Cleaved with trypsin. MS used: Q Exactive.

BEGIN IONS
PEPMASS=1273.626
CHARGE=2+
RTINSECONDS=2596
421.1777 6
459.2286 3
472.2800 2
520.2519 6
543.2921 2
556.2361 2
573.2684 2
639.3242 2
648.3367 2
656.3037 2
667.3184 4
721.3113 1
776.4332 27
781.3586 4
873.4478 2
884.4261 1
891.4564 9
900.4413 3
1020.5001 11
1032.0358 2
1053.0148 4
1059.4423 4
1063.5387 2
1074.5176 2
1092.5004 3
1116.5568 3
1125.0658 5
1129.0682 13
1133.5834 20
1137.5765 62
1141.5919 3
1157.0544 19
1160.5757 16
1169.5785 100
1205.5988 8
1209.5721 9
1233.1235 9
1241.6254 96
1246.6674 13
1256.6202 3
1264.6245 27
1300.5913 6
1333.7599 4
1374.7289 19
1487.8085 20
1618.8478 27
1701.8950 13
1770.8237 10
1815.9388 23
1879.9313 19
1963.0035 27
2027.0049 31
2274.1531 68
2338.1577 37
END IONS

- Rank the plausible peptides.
  - AHPDVFNM[Oxidation]MLQILEDGRLTDSK	strong, 90%
- AHPDVFNMM[Oxidation]LQILEDGRLTDSK	very weak, 10%
Localization is not certain.

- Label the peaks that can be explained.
  776.4332 (y7); 891.4564 (y8); 1020.5001 (y9); 1133.5834 (y10); 1246.6674 (y11); 1374.7289 (y12); 1487.8085 (y13); 1618.8478 (y14); 1879.9313 (y16); 2027.0049 (y17); 1063.5387 (y18^2); 2338.1577 (y20); 1169.5785 (y20^2); 520.2519 (b5); 667.3184 (b6); 781.3586 (b7); 1059.4423 (b9); 1300.5913 (b11); 1770.8237 (b15); 1157.0544 (b20^2); 873.4478 (y8-H2O); 1116.5568 (y10-NH3); 1701.8950 (y15-CH4SO); 1815.9388 (y16-CH4SO); 1963.0035 (y17-CH4SO); 2274.1531 (y20-CH4SO); 1137.5765 (y20-CH4SO^2); 1160.5757 (y20-H2O^2); 639.3242 (a6); 1241.6254 (prec-CH4SO^2); 1264.6245 (prec-H2O^2); 459.2286 (int(PDVF)); 573.2684 (int(PDVFN))

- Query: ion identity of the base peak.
  Identity of m/z 1169.5785: y20^2 - the last 20 residues (PDVFNMMLQILEDGRLTDSK), charge 2+.

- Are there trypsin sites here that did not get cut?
  1, after R17.